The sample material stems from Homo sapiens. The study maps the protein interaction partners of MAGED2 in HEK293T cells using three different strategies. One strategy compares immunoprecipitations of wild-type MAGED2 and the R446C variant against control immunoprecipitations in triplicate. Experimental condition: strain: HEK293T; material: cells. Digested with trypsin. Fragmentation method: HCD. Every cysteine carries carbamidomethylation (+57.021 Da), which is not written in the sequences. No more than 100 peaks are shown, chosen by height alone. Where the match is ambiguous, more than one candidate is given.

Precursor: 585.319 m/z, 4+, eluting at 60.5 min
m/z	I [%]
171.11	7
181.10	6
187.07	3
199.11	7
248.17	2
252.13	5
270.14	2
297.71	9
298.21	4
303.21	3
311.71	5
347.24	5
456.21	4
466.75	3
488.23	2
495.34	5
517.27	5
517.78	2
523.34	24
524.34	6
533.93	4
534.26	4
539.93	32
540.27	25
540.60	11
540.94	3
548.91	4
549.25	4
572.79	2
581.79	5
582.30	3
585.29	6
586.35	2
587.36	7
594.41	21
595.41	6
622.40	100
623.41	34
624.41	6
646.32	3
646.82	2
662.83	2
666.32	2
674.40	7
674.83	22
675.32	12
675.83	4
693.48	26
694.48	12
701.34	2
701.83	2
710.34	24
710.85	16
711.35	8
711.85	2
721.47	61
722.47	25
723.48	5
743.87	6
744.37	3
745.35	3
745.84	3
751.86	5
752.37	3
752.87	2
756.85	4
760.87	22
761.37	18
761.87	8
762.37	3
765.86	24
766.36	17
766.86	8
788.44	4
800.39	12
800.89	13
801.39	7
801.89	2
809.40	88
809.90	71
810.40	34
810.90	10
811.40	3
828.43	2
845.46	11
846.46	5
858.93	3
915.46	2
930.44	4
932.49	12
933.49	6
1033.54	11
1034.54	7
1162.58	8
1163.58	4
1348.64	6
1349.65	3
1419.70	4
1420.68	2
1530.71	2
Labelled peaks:
* 303.21 = y2 +RK
* 587.36 = y5 +GNL
* 674.40 = y6 +S
* 788.44 = y7 +N
* 845.46 = y8 +G
* 932.49 = y9 +S
* 466.75 = y9++
* 1033.54 = y10 +T
* 517.27 = y10++
* 1162.58 = y11 +E
* 581.79 = y11++
* 646.32 = y12++ +E
* 1348.64 = y13 +G
* 674.83 = y13++
* 710.34 = y14++ +A
* 760.87 = y15++ +T
* 809.40 = y16++ +P
* 539.93 = y16+++
* 858.93 = y17++ +V
* 523.34 = b5
* 622.40 = b6 +V
* 311.71 = b6++
* 721.47 = b7 +V
* 828.43 = y8-NH3
* 915.46 = y9-NH3
* 572.79 = y11-H2O++
* 701.34 = y14-H2O++
* 701.83 = y14-NH3++
* 751.86 = y15-H2O++
* 800.39 = y16-H2O++
* 800.89 = y16-NH3++
* 495.34 = a5
* 594.41 = a6
* 693.48 = a7
* 171.11 = int(PT-CO)
* 181.10 = int(PT-H2O)
* 187.07 = int(GE)
* 199.11 = int(PT)
* 252.13 = int(PTA-H2O)
* 270.14 = int(PTA)
* 456.21 = int(PTAGE)
* 517.78 = y10++ isotope
* 524.34 = b5 isotope
* 540.27 = y16+++ isotope
* 540.60 = y16+++ 2nd isotope
* 540.94 = y16+++ 3rd isotope
* 582.30 = y11++ isotope
* 595.41 = a6 isotope
* 623.41 = b6 isotope
* 624.41 = b6 2nd isotope
* 646.82 = y12++ isotope
* 675.32 = y13++ isotope
* 675.83 = y13++ 2nd isotope
* 694.48 = a7 isotope
* 710.85 = y14++ isotope
* 711.35 = y14++ 2nd isotope
* 711.85 = y14++ 3rd isotope
* 722.47 = b7 isotope
* 723.48 = b7 2nd isotope
* 752.37 = y15-H2O++ isotope
* 752.87 = y15-H2O++ 2nd isotope
* 761.37 = y15++ isotope
* 761.87 = y15++ 2nd isotope
* 762.37 = y15++ 3rd isotope
* 801.39 = y16-NH3++ isotope
* 801.89 = y16-NH3++ 2nd isotope
* 809.90 = y16++ isotope
* 810.40 = y16++ 2nd isotope
* 810.90 = y16++ 3rd isotope
* 846.46 = y8 isotope
* 933.49 = y9 isotope
* 1034.54 = y10 isotope
* 1163.58 = y11 isotope
* 1349.65 = y13 isotope
Proposed sequence: VRGPIVVPTAGEETSGNSGNLRK, high
Mods: none
Elemental formula: C98H168N32O34
Protein match: Cytosolic carboxypeptidase 1 (AGTPBP1, Q9UPW5)
Order not fixed by the main ion series: V1-I5, G19-L21, R22-K23